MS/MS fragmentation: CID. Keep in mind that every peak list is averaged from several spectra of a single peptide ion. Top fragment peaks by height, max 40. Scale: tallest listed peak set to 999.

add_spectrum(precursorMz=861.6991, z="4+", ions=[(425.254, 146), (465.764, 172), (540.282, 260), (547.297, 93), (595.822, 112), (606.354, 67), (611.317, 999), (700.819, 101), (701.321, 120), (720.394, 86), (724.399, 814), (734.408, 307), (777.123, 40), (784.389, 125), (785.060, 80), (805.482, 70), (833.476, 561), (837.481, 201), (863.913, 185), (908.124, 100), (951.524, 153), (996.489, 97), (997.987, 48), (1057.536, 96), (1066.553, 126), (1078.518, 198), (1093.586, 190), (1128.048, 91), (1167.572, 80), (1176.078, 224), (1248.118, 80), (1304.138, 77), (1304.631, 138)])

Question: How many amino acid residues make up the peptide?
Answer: Peptide length = 29 residues.

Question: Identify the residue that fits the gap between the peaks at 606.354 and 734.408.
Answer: A gap of 128.054 fits glutamine (Q), residue mass 128.059.

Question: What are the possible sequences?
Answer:
  LLLHEQVPYPVYFALHDDNLDNLLADIHR (confidence 0.99)

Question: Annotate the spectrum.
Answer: [(425.254, "y3"), (465.764, "b8^2"), (540.282, "y4"), (547.297, "b9^2"), (595.822, "b10^2"), (606.354, "b5"), (611.317, "y5"), (724.399, "y6"), (734.408, "b6"), (784.389, "y20^3"), (805.482, "a7"), (833.476, "b7"), (837.481, "y7"), (951.524, "y8"), (996.489, "y17^2"), (1066.553, "y9"), (1093.586, "b9"), (1167.572, "y20-NH3^2"), (1176.078, "y20^2"), (1304.138, "b22^2"), (1304.631, "b22^2 iso1")]

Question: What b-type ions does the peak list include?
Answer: b5, b6, b7, b8, b9, b10 and b22.

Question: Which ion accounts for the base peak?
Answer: The ion y5 gives the peak at m/z 611.317; it corresponds to the last 5 residues (ADIHR), charge 1+.

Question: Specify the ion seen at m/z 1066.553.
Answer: m/z 1066.553 corresponds to y9, i.e. the last 9 residues (DNLLADIHR), charge 1+.

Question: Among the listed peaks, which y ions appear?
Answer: y3, y4, y5, y6, y7, y8, y9, y17 and y20.